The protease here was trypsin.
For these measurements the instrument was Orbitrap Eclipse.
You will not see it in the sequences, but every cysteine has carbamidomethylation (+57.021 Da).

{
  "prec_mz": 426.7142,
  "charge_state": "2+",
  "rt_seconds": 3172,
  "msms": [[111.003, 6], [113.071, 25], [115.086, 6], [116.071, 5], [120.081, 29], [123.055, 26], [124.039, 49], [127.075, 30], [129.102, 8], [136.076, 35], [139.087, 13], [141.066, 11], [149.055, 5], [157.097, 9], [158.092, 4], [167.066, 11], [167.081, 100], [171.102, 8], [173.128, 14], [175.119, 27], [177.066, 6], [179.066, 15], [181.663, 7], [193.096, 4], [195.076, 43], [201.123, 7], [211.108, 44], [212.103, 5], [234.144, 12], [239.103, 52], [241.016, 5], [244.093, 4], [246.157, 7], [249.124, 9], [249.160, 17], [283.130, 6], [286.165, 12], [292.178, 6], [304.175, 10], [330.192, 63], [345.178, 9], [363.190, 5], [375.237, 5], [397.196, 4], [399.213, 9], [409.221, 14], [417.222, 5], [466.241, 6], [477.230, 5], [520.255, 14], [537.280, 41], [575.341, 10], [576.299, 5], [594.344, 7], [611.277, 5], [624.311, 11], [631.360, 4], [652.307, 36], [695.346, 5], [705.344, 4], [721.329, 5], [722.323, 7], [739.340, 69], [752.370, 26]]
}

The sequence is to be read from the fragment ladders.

Precursor record: m/z 426.7142 | charge 2+ | neutral mass 851.414 Da.

y ions in order from the C-terminus, measured from water plus a proton (19.018):
y1 175.119: +156.101 = R
y2 246.157: +71.038 = A
y3 409.221: +163.064 = Y
y4 537.280: +128.059 = Q
y5 652.307: +115.027 = D
y6 739.340: +87.033 = S
MH+ minus the last y ion: 113.08 = L/I

Record: peptide LSDQYAR, matched; mass 851.414 Da, calculated. The masses do not tell L from I, so that choice is not read from the ladders.

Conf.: 99%
Peak identities:
ion	m/z
y1	175.12
y2	246.16
y3	409.22
y4	537.28
y5	652.31
y6	739.34
b2	201.12
y1-NH3	158.09
y4-NH3	520.26
y6-H2O	721.33
a2	173.13
immonium Y	136.08